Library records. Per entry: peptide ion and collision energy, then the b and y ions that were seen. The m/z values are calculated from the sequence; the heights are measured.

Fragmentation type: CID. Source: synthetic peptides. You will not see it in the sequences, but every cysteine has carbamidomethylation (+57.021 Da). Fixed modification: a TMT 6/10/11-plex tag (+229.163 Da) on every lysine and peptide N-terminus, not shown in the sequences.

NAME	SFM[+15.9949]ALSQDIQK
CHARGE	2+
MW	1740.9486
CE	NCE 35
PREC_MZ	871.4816
m/e;height;label
317.202;0.070;b1
376.276;0.320;y1
464.271;0.110;b2
474.272;0.030;y6²⁺
504.334;0.210;y2
611.306;0.130;b3
617.418;1.000;y3
639.850;0.010;y9²⁺
682.343;0.140;b4
713.384;0.010;y10²⁺
732.445;0.260;y4
795.427;0.230;b5
860.504;0.100;y5
882.459;0.040;b6
947.536;0.440;y6
1010.518;0.070;b7
1060.620;0.200;y7
1125.545;0.580;b8
1131.657;0.180;y8
1238.629;0.140;b9
1278.693;0.040;y9
1366.687;0.170;b10
1425.761;0.050;y10

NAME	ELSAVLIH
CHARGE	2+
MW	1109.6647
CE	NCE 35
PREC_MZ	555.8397
m/e;height;label
156.077;0.020;y1
269.161;0.140;y2
359.213;0.020;b1
382.245;0.070;y3
472.297;0.020;b2
481.313;0.010;y4
630.366;0.090;b4
639.382;0.010;y6
729.434;0.360;b5
752.466;0.010;y7
842.518;0.700;b6
955.603;1.000;b7

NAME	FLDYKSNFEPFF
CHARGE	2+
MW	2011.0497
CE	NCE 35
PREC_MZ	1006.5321
m/e;height;label
313.155;0.010;y2
377.239;0.040;b1
410.207;0.040;y3
490.323;0.030;b2
605.350;0.260;b3
606.855;0.180;b6²⁺
663.877;0.110;b7²⁺
737.411;0.190;b8²⁺
768.413;0.020;b4
801.932;1.000;b9²⁺
1125.671;0.030;b5
1244.651;0.010;y8
1326.746;0.010;b7
1407.715;0.060;y9
1473.814;0.020;b8
1602.857;0.040;b9

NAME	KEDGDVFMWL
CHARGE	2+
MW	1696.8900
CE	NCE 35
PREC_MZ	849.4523
m/e;height;label
318.181;0.030;y2
502.277;0.240;b5²⁺
551.811;0.130;b6²⁺
587.428;0.020;b1
625.345;0.570;b7²⁺
690.865;1.000;b8²⁺
716.471;0.020;b2
783.905;0.460;b9²⁺
831.498;0.160;b3
1003.546;0.070;b5
1102.615;0.050;b6
1249.683;0.070;b7
1380.723;0.090;b8

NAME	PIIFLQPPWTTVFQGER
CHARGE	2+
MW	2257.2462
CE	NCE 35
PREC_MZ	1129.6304
m/e;height;label
440.307;0.110;b2
489.242;0.040;y4
553.391;0.220;b3
636.310;0.030;y5
659.333;0.010;y11²⁺
700.460;0.280;b4
735.378;0.020;y6
813.544;0.290;b5
836.426;0.030;y7
937.474;0.030;y8
941.602;0.850;b6
966.523;0.010;y16²⁺
1038.655;0.020;b7
1220.606;0.060;y10
1317.659;1.000;y11
1422.835;0.010;b10
1445.717;0.180;y12
1558.801;0.110;y13
1622.951;0.020;b12
1705.870;0.130;y14
1770.019;0.020;b13
1818.954;0.050;y15
1898.078;0.010;b14

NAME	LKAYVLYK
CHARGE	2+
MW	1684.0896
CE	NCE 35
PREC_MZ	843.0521
m/e;height;label
343.254;0.150;b1
376.276;1.000;y1
457.781;0.020;y5²⁺
467.810;0.090;b4²⁺
517.344;0.170;b5²⁺
539.339;0.940;y2
573.886;0.350;b6²⁺
652.423;0.950;y3
655.418;0.170;b7²⁺
671.929;0.960;y7²⁺
700.512;0.830;b2
751.492;0.440;y4
771.549;0.660;b3
914.555;0.550;y5
934.613;0.580;b4
985.592;0.810;y6
1033.681;0.920;b5
1146.765;0.970;b6
1309.828;0.720;b7
1342.850;0.560;y7

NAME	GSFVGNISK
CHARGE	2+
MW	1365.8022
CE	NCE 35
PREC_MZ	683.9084
m/e;height;label
287.192;0.120;b1
345.721;0.090;y4²⁺
374.224;0.250;b2
376.276;0.310;y1
463.308;0.570;y2
497.300;0.020;y7²⁺
521.292;0.560;b3
540.816;0.020;y8²⁺
576.392;0.330;y3
620.361;0.720;b4
677.382;0.170;b5
690.435;0.090;y4
747.456;1.000;y5
791.425;0.460;b6
846.525;0.480;y6
904.509;0.310;b7
991.541;0.190;b8
993.593;0.270;y7
1080.625;0.140;y8

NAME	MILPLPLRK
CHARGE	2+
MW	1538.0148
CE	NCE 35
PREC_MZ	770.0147
m/e;height;label
361.211;0.291;b1
376.276;0.279;y1
474.295;0.512;b2
476.829;0.058;y6²⁺
532.377;0.023;y2
533.371;0.047;y7²⁺
582.380;0.081;b8²⁺
587.379;0.582;b3
589.913;0.047;y8²⁺
645.461;0.023;y3
684.432;0.128;b4
742.514;0.640;y4
797.516;0.116;b5
855.598;0.047;y5
952.651;1.000;y6
1007.652;0.023;b7
1065.735;0.349;y7
1163.754;0.140;b8
1178.819;0.233;y8

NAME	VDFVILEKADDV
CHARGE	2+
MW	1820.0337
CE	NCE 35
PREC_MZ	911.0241
m/e;height;label
329.239;0.040;b1
444.266;0.260;b2
566.327;0.010;y8²⁺
591.334;0.140;b3
615.861;0.010;y9²⁺
689.395;0.040;y10²⁺
690.402;0.210;b4
701.939;0.200;b8²⁺
737.458;0.210;b9²⁺
746.908;0.040;y11²⁺
776.435;0.140;y5
794.971;0.930;b10²⁺
803.486;0.250;b5
852.485;1.000;b11²⁺
916.570;0.040;b6
1018.562;0.140;y7
1045.613;0.100;b7
1131.646;0.160;y8
1230.714;0.080;y9
1377.783;0.160;y10
1492.810;0.070;y11

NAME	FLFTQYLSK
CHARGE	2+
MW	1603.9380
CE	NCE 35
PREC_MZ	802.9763
m/e;height;label
376.276;0.514;y1
377.239;0.865;b1
463.308;0.838;y2
490.323;0.716;b2
558.319;0.027;y7²⁺
576.392;0.541;y3
614.861;0.027;y8²⁺
637.391;0.487;b3
738.439;0.311;b4
739.455;1.000;y4
866.497;0.243;b5
867.514;0.784;y5
968.561;0.351;y6
1029.561;0.176;b6
1115.630;0.216;y7
1142.645;0.095;b7
1228.714;0.081;y8
1229.677;0.459;b8

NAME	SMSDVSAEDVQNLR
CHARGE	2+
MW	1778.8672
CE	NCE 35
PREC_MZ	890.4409
m/e;height;label
288.203;0.010;y2
317.202;0.050;b1
402.246;0.020;y3
448.243;0.070;b2
530.305;0.040;y4
535.275;0.070;b3
629.373;1.000;y5
650.302;0.880;b4
744.400;0.180;y6
749.370;0.230;b5
836.402;0.130;b6
873.442;0.070;y7
907.439;0.070;b7
944.480;0.090;y8
1031.512;0.240;y9
1036.482;0.170;b8
1130.580;0.690;y10
1151.509;0.810;b9
1245.607;0.080;y11
1250.577;0.110;b10
1332.639;0.120;y12
1378.636;0.060;b11
1463.679;0.090;y13
1492.679;0.050;b12
1605.763;0.080;b13

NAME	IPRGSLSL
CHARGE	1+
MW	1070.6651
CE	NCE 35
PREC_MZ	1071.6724
m/e;height;label
343.254;0.340;b1
440.307;0.040;b2
476.271;0.050;y5
596.408;0.350;b3
632.373;0.020;y6
653.430;0.070;b4
729.425;1.000;y7
740.462;0.080;b5
853.546;0.210;b6
940.578;0.740;b7

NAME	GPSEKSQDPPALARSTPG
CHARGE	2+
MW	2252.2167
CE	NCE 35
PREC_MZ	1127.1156
m/e;height;label
957.577;0.010;b5
966.537;1.000;y10
1041.073;0.020;b16²⁺
1172.668;0.010;b7
1287.694;0.940;b8

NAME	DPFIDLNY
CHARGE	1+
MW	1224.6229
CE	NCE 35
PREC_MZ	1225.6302
m/e;height;label
345.197;0.050;b1
442.250;0.010;b2
589.318;0.120;b3
702.402;0.220;b4
817.429;1.000;b5
881.440;0.250;y7
930.513;0.330;b6
1044.556;0.400;b7